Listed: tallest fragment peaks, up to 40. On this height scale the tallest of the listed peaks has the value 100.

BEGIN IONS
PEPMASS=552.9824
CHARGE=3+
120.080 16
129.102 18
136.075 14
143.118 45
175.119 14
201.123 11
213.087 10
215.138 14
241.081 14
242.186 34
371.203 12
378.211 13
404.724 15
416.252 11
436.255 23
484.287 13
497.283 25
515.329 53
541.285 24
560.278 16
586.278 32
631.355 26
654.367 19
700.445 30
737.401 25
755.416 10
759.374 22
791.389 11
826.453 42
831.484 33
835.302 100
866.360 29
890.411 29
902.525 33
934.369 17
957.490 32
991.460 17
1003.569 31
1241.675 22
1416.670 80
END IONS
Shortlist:
1. RQQQLTAMK[Carbamidomethyl]VLQR	medium, 65%
2. RQQQLTAMK[Carbamidomethyl]VIQR	very low, 25%
Observed mass: 1655.925 Da
Identified fragments, assuming the first:
  175.119 y1
  378.211 b6²⁺
  404.724 b7-H2O²⁺
  515.329 y4
  541.285 b4
  654.367 b5
  700.445 y5
  737.401 b6-H2O
  755.416 b6
  826.453 b7
  831.484 y6
  902.525 y7
  957.490 b8
  1003.569 y8
  1241.675 b10

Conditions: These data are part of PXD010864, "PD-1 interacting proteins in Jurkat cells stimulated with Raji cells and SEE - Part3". The biological material was derived from Homo sapiens. Sample details: strain: Jurkat T cells with Raji B cells; material: cell lysate; extract: Strep-Tactin affinity purification of PD-1 complexes. The digesting enzyme was trypsin. The instrument used was Orbitrap Fusion Lumos. Multiply charged fragments may be listed at their singly charged m/z, since the data were charge-deconvoluted.